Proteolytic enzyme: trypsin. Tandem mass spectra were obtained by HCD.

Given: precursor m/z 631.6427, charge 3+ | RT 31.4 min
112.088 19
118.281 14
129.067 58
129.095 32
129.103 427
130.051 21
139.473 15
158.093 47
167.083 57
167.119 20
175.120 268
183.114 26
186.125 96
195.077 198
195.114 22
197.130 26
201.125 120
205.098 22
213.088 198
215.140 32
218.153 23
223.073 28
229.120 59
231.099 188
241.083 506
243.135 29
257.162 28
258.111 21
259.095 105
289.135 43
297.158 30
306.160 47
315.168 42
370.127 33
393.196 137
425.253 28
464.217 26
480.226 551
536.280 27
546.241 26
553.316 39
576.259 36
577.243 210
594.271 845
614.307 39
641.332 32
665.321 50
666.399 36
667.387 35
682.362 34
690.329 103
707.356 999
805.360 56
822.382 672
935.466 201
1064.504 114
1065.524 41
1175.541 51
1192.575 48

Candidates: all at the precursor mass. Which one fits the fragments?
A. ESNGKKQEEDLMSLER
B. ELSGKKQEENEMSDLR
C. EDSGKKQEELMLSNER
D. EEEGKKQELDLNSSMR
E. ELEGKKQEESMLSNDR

EEEGKKQELDLNSSMR (D). b and y ions with a match: 1 for A, 2 for B, 1 for C, 12 for D and 4 for E.

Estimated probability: 99%
Assignments:
y1: 175.120
y2: 306.160
y3: 393.196
y4: 480.226
y5: 594.271
y6: 707.356
y7: 822.382
y8: 935.466
y9: 1064.504
y10: 1192.575
b2: 259.095
b9 2+: 536.280
y1-NH3: 158.093
y2-NH3: 289.135
y5-H2O: 576.259
y5-NH3: 577.243
y6-NH3: 690.329
y7-NH3: 805.360
y10-NH3: 1175.541
b2-H2O: 241.083
b3-H2O: 370.127
b11-H2O 2+: 641.332
a2: 231.099
internal-GK: 186.125
internal-LD-CO: 201.125
internal-EL-CO: 215.140
internal-LD: 229.120
internal-EL: 243.135
internal-KQ: 257.162
internal-QE: 258.111
internal-EGK-H2O: 297.158
internal-EGK: 315.168
R-NH3 immonium: 112.088